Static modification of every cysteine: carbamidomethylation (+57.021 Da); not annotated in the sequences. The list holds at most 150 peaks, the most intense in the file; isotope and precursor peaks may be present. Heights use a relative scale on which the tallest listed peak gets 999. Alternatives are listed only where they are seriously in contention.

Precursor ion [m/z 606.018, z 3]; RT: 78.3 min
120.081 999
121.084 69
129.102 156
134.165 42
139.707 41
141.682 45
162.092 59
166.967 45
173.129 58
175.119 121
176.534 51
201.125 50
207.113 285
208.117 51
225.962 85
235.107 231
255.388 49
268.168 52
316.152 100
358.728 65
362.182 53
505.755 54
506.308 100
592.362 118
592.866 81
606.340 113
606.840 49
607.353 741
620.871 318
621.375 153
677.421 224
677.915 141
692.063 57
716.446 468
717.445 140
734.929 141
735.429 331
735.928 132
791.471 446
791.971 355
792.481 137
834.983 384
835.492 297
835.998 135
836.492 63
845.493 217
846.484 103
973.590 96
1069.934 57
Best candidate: FSLDLGPLKEPLAFIR
Estimated confidence: confident
Elemental formula: C87H138N20O22
Calculated monoisotopic mass: 1815.0295 Da
Intensity explained: 70%
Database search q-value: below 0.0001
Order not fixed by the main ion series: P7-L8, P11-L12, A13-I15
Peak labels: y1 (175.119), y4 (506.308), y6 (716.446), y6(2+) (358.728), y7 (845.493), y8 (973.590), y10(2+) (592.362), y11(2+) (620.871), y12(2+) (677.421), y13(2+) (734.929), y14(2+) (791.471), y15(2+) (834.983), b2 (235.107), a2 (207.113), internal SL-CO (173.129), internal SL (201.125), internal LGP (268.168), internal SLD (316.152), immonium F (120.081), immonium F isotope (121.084), a2 isotope (208.117), y10(2+) isotope (592.866), y11(2+) isotope (621.375), y6 isotope (717.445), y14(2+) isotope (791.971), y15(2+) isotope (835.492), y15(2+) 2nd isotope (835.998), y15(2+) 3rd isotope (836.492)

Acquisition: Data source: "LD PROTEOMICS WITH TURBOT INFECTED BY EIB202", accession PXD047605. Sample species: Scophthalmus maximus. Recorded for this sample: material: liver lipid droplets; time: 48 hours post-injection; treatment: PBS injection (control). Peptides were generated by digestion with trypsin. The instrument in this experiment was Q Exactive HF; ions were fragmented by HCD.